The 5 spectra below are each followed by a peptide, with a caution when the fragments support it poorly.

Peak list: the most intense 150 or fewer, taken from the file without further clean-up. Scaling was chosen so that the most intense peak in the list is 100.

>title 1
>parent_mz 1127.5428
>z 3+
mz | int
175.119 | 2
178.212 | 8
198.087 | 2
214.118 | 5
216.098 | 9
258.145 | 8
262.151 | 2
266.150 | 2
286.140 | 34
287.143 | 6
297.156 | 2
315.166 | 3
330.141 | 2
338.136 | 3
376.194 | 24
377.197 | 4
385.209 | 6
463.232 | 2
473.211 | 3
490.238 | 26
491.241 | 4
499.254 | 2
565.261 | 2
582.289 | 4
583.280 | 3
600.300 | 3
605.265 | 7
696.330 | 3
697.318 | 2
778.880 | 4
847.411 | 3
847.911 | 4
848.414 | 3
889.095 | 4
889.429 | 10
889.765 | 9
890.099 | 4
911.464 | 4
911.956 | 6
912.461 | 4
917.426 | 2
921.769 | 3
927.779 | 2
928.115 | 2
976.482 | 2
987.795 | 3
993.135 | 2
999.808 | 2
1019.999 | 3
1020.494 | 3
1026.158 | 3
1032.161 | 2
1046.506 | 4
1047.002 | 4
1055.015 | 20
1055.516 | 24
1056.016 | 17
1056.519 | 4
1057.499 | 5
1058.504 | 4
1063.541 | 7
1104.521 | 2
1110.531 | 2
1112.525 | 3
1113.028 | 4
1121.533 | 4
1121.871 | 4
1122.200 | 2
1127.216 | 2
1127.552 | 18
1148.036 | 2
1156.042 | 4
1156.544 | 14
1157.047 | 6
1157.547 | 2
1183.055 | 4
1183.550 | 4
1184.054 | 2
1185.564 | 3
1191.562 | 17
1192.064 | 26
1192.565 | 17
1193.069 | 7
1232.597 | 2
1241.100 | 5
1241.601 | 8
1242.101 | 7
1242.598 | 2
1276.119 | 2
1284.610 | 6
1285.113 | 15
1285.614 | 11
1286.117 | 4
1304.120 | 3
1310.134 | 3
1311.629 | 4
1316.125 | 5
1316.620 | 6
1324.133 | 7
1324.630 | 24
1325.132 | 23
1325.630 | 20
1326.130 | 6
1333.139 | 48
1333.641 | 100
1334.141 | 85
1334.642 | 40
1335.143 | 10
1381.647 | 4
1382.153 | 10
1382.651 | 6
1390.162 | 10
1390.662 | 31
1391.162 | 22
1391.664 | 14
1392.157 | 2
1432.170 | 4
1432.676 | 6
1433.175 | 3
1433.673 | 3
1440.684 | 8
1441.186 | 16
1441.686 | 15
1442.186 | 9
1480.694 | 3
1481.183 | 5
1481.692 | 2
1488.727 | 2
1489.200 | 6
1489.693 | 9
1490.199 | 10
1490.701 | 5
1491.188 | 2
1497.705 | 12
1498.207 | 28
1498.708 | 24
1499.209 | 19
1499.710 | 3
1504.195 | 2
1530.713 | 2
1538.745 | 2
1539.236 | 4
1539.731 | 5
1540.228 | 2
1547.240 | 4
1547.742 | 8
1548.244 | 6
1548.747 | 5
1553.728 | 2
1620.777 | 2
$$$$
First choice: DGIVNTNPSVASDASEKHTNRQPQQVN(deam)NNSR selected as M+2
Probability correct: 90%
Runners-up: DGIVNTNPSVASDASEKHTNRQPQQVNN(deam)NSR selected as M+2 (5%)
Interpreted peaks, assuming the first: y1 +R = 175.119, y2 +S = 262.151, y3 +N = 376.194, y4 +N = 490.238, y5 +N(deam) = 605.265, y9 = 1057.499, y10 +Q = 1185.564, y13 2+ +TNR = 778.880, y14 2+ +H = 847.411, y15 2+ +K = 911.464, y18 2+ +ASE = 1055.015, y19 2+ +D = 1112.525, y20 2+ +S = 1156.042, y21 2+ +A = 1191.562, y22 2+ +V = 1241.100, y23 2+ +S = 1284.610, y24 2+ +P = 1333.139, y25 2+ +N = 1390.162, y26 2+ +T = 1440.684, y27 2+ +N = 1497.705, y28 2+ +V = 1547.240, b3 +DGI = 286.140, b4 +V = 385.209, b5 +N = 499.254, b6 +T = 600.300, y4-NH3 = 473.211, y13-H2O = 1538.745, y18-NH3 2+ = 1046.506, y21-NH3 2+ = 1183.055, y24-H2O 2+ = 1324.133, y25-NH3 2+ = 1381.647, y26-NH3 2+ = 1432.170, y27-NH3 2+ = 1489.200, b6-H2O = 582.289, b7-H2O = 696.330, b7-NH3 = 697.318, a3 = 258.145, NT-H2O internal = 198.087, VN internal = 214.118, NT internal = 216.098, VNT-H2O internal = 297.156, VNT internal = 315.166, NTN internal = 330.141, b3 iso1 = 287.143, y3 iso1 = 377.197, y4 iso1 = 491.241, y14 2+ iso1 = 847.911, y14 2+ iso2 = 848.414, y15 2+ iso1 = 911.956, y15 2+ iso2 = 912.461, y18-NH3 2+ iso1 = 1047.002, y18 2+ iso1 = 1055.516, y18 2+ iso2 = 1056.016, y18 2+ iso3 = 1056.519, y9 iso1 = 1058.504, y19 2+ iso1 = 1113.028, y20 2+ iso1 = 1156.544, y20 2+ iso2 = 1157.047, y20 2+ iso3 = 1157.547, y21-NH3 2+ iso1 = 1183.550, y21-NH3 2+ iso2 = 1184.054, y21 2+ iso1 = 1192.064, y21 2+ iso2 = 1192.565, y21 2+ iso3 = 1193.069, y22 2+ iso1 = 1241.601, y22 2+ iso2 = 1242.101, y22 2+ iso3 = 1242.598, y23 2+ iso1 = 1285.113, y23 2+ iso2 = 1285.614, y23 2+ iso3 = 1286.117, y24-H2O 2+ iso1 = 1324.630, y24-H2O 2+ iso2 = 1325.132, y24-H2O 2+ iso3 = 1325.630, y24 2+ iso1 = 1333.641, y24 2+ iso2 = 1334.141, y24 2+ iso3 = 1334.642, y25-NH3 2+ iso1 = 1382.153, y25-NH3 2+ iso2 = 1382.651, y25 2+ iso1 = 1390.662, y25 2+ iso2 = 1391.162, y25 2+ iso3 = 1391.664, y26-NH3 2+ iso1 = 1432.676, y26-NH3 2+ iso2 = 1433.175, y26-NH3 2+ iso3 = 1433.673, y26 2+ iso1 = 1441.186, y26 2+ iso2 = 1441.686, y26 2+ iso3 = 1442.186, y27-NH3 2+ iso1 = 1489.693, y27-NH3 2+ iso2 = 1490.199, y27-NH3 2+ iso3 = 1490.701, y27 2+ iso1 = 1498.207, y27 2+ iso2 = 1498.708, y27 2+ iso3 = 1499.209, y13-H2O iso1 = 1539.731, y28 2+ iso1 = 1547.742, y28 2+ iso2 = 1548.244, y28 2+ iso3 = 1548.747

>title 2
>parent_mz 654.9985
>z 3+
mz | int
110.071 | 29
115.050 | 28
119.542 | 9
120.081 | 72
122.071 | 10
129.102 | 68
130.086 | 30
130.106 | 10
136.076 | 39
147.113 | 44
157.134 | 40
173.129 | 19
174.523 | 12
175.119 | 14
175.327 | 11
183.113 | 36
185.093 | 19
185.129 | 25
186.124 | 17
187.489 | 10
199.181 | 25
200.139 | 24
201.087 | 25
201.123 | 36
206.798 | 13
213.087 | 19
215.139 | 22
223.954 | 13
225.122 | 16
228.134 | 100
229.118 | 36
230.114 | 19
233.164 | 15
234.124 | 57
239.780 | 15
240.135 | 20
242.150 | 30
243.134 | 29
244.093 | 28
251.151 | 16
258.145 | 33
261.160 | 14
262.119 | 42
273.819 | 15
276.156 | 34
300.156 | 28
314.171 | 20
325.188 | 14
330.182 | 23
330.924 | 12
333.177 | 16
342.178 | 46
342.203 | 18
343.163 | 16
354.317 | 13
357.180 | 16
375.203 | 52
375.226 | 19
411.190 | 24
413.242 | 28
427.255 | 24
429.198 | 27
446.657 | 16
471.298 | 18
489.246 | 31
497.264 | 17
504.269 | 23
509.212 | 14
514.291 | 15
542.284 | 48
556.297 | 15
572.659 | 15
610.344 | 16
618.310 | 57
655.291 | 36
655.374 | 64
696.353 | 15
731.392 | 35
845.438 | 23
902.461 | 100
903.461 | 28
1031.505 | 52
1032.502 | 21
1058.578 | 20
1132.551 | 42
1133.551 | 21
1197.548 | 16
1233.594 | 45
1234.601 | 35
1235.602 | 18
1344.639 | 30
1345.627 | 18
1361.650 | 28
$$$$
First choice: (ac)-AIN(deam)FIQTTEGNLNEVEK
Probability correct: 85%
Runners-up: anything else (15%)
Interpreted peaks: y1 +K = 147.113, y2 +E = 276.156, y3 +V = 375.226, y4 +E = 504.269, y5 +N = 618.310, y6 +L = 731.392, y7 +N = 845.438, y8 +G = 902.461, y9 +E = 1031.505, y10 +T = 1132.551, y11 +T = 1233.594, y12 +Q = 1361.650, y1-H2O = 129.102, y1-NH3 = 130.086, y2-H2O = 258.145, y12-NH3 = 1344.639, a3 = 314.171, NLN internal = 342.178, NEV internal = 343.163, LNE internal = 357.180, imm. F = 120.081, y1-H2O iso1 = 130.106, y8 iso1 = 903.461, y9 iso1 = 1032.502, y10 iso1 = 1133.551, y11 iso1 = 1234.601, y11 iso2 = 1235.602, y12-NH3 iso1 = 1345.627

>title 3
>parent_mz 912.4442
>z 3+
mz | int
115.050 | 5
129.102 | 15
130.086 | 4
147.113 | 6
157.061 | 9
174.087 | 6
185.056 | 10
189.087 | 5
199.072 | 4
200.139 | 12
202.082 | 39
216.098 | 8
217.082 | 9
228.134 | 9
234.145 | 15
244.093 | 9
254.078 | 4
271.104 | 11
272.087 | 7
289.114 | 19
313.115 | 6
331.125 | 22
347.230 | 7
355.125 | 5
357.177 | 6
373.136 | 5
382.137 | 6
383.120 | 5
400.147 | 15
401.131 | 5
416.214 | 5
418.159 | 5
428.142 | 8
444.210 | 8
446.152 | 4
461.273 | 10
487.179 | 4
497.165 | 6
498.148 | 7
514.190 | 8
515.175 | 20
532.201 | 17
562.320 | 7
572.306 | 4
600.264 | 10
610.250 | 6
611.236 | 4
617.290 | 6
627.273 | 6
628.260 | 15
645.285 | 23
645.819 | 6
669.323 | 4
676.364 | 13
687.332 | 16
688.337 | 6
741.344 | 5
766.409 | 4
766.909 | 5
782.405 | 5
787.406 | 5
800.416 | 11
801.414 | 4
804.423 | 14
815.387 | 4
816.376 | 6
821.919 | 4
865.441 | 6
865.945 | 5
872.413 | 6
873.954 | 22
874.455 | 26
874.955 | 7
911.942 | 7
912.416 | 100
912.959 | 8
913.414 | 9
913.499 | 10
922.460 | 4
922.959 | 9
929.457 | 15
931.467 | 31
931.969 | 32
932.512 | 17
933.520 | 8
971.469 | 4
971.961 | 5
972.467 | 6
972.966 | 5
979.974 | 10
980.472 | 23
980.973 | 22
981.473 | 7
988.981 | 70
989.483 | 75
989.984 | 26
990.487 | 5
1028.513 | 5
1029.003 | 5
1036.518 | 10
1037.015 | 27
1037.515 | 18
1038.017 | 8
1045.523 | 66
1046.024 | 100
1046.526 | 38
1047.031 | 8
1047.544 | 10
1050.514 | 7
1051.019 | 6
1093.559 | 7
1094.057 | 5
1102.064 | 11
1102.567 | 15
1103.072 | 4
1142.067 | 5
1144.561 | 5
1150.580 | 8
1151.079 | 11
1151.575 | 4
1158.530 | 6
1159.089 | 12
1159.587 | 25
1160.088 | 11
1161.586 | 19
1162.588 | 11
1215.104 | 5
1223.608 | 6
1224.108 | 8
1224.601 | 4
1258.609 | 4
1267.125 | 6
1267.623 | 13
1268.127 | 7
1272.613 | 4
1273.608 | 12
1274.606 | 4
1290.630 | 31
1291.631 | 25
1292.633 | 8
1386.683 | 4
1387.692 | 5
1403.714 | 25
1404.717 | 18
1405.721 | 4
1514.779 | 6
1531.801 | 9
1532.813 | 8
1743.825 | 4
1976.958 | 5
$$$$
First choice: no peptide assigned

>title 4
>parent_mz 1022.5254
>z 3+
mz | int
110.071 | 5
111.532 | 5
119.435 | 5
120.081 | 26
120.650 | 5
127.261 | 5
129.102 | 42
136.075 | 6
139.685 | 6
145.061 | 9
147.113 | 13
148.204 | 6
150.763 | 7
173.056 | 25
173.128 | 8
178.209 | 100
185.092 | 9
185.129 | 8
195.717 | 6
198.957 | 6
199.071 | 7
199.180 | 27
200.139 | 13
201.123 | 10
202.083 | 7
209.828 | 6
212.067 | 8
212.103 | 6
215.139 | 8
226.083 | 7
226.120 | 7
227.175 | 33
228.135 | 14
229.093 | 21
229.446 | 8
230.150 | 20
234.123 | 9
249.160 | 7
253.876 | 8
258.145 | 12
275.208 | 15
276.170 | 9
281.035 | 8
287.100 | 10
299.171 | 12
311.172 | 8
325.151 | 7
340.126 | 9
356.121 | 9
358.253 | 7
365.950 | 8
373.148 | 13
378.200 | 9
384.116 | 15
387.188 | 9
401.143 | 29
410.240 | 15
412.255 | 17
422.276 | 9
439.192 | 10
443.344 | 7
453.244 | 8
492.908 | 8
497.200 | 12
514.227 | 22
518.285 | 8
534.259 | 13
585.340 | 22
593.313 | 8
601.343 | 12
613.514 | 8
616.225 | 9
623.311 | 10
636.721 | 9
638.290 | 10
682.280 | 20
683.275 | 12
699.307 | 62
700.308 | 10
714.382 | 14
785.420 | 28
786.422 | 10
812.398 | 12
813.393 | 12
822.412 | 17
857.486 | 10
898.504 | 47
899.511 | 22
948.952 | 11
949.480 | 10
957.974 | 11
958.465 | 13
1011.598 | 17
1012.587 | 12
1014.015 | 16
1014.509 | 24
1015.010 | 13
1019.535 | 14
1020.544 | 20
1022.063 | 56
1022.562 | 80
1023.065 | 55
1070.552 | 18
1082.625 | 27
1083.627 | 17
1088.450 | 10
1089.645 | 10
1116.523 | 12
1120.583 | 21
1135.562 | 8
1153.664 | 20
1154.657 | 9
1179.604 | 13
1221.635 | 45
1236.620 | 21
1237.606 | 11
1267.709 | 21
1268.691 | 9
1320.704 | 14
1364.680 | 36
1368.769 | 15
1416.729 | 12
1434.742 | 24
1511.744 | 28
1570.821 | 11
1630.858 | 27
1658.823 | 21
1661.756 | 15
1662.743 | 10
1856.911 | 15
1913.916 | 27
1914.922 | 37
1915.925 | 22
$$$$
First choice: (ac)-EN(deam)NLNAIIIIGGDDSNTNAAILAEYFKK selected as M+1
Probability correct: 70%
Runners-up: (ac)-ENN(deam)LNAIIIIGGDDSNTNAAILAEYFKK selected as M+1 (15%); anything else (15%)
Interpreted peaks, assuming the first: y1 +K = 147.113, y2 +K = 275.208, y3 +F = 422.276, y4 +Y = 585.340, y5 +E = 714.382, y6 +A = 785.420, y7 +L = 898.504, y8 +I = 1011.598, y9 +A = 1082.625, y10 +A = 1153.664, y11 +N = 1267.709, y12 +T = 1368.769, y17 = 1856.911, y18 +G = 1913.916, y19 2+ +I = 1014.015, y20 2+ +I = 1070.552, y1-H2O = 129.102, y18-NH3 2+ = 948.952, b9-H2O = 1020.544, IGG internal = 228.135, LNA internal = 299.171, LNAI internal = 412.255, imm. F = 120.081, imm. Y = 136.075, y6 iso1 = 786.422, y7 iso1 = 899.511, y8 iso1 = 1012.587, y19 2+ iso1 = 1014.509, y19 2+ iso2 = 1015.010, y9 iso1 = 1083.627, y10 iso1 = 1154.657, y18 iso1 = 1914.922, y18 iso2 = 1915.925

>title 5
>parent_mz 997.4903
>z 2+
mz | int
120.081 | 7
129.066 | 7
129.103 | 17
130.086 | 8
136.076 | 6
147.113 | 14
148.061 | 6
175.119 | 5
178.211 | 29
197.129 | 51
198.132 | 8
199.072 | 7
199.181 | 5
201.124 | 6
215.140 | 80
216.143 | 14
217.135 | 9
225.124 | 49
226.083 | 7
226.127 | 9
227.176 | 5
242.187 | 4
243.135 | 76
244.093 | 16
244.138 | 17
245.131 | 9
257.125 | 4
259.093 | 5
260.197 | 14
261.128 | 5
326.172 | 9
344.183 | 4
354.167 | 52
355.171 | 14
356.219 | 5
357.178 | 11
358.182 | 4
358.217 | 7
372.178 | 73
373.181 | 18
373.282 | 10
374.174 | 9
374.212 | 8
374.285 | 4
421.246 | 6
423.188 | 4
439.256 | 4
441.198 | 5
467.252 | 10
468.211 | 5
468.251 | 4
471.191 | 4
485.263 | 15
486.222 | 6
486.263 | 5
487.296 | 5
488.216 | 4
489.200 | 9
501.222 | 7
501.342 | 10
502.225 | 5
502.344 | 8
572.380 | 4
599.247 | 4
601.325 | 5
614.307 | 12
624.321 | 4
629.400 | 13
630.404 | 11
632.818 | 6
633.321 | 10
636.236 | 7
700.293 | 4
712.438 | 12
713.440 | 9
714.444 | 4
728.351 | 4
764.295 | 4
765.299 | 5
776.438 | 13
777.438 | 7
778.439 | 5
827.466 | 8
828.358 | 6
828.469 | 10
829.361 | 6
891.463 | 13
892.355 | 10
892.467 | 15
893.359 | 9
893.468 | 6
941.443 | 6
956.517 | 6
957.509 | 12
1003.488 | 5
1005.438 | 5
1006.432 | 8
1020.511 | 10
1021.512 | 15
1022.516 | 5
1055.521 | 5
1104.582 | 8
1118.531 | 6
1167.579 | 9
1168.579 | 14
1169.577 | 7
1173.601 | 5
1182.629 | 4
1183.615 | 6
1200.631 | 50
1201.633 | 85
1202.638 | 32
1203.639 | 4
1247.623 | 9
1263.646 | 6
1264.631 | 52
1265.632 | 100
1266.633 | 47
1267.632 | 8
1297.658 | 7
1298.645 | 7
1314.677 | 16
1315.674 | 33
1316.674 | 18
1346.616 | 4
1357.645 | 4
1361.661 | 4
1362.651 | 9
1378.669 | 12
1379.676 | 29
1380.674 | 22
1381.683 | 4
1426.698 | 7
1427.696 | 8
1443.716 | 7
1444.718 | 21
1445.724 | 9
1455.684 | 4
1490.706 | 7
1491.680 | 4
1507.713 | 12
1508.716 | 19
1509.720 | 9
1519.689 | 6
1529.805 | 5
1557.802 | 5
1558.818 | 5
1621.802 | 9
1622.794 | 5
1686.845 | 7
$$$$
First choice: EIELENPFEN(deam)M(ox)GAQLLK selected as M+2
Probability correct: 90%
Runners-up: EIELEN(deam)PFEN(deam)M(ox)GAQLLK selected as M+1 (10%)
Interpreted peaks, assuming the first: y1 +K = 147.113, y2 +L = 260.197, y3 +L = 373.282, y4 +Q = 501.342, y5 +A = 572.380, y6 +G = 629.400, y7 +M(ox) = 776.438, y8 +N(deam) = 891.463, y9 +E = 1020.511, y10 +F = 1167.579, y11 +P = 1264.631, y11 2+ = 632.818, y12 +N = 1378.669, y13 +E = 1507.713, b2 +EI = 243.135, b3 +E = 372.178, b4 +L = 485.263, b5 +E = 614.307, b6 +N = 728.351, y1-H2O = 129.103, y1-NH3 = 130.086, y2-H2O = 242.187, y7-CH4SO = 712.438, y8-CH4SO = 827.466, y9-CH4SO = 956.517, y9-NH3 = 1003.488, y11-CH4SO = 1200.631, y12-CH4SO = 1314.677, y13-CH4SO = 1443.716, b2-H2O = 225.124, b3-H2O = 354.167, b4-H2O = 467.252, a2 = 215.140, a3 = 344.183, GAQ internal = 257.125, IEL internal = 356.219, LEN internal = 357.178, PFE internal = 374.174, ELEN internal = 486.222, ENPF internal = 488.216, PFEN(deam) internal = 489.200, PFEN(deam)M(ox) internal = 636.236, imm. F = 120.081, a2 iso1 = 216.143, b2-H2O iso1 = 226.127, b2 iso1 = 244.138, b3-H2O iso1 = 355.171, LEN internal iso1 = 358.182, b3 iso1 = 373.181, y3 iso1 = 374.285, b4-H2O iso1 = 468.251, b4 iso1 = 486.263, y4 iso1 = 502.344, y6 iso1 = 630.404, y11 2+ iso1 = 633.321, y7-CH4SO iso1 = 713.440, y7-CH4SO iso2 = 714.444, y7 iso1 = 777.438, y7 iso2 = 778.439, y8-CH4SO iso1 = 828.469, y8 iso1 = 892.467, y8 iso2 = 893.468, y9-CH4SO iso1 = 957.509, y9 iso1 = 1021.512, y9 iso2 = 1022.516, y10 iso1 = 1168.579, y10 iso2 = 1169.577, y11-CH4SO iso1 = 1201.633, y11-CH4SO iso2 = 1202.638, y11-CH4SO iso3 = 1203.639, y11 iso1 = 1265.632, y11 iso2 = 1266.633, y11 iso3 = 1267.632, y12-CH4SO iso1 = 1315.674, y12-CH4SO iso2 = 1316.674, y12 iso1 = 1379.676, y12 iso2 = 1380.674, y12 iso3 = 1381.683, y13-CH4SO iso1 = 1444.718, y13-CH4SO iso2 = 1445.724, y13 iso1 = 1508.716, y13 iso2 = 1509.720

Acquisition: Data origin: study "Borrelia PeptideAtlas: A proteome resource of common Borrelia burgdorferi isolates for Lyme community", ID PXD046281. Organism(s): Borreliella burgdorferi. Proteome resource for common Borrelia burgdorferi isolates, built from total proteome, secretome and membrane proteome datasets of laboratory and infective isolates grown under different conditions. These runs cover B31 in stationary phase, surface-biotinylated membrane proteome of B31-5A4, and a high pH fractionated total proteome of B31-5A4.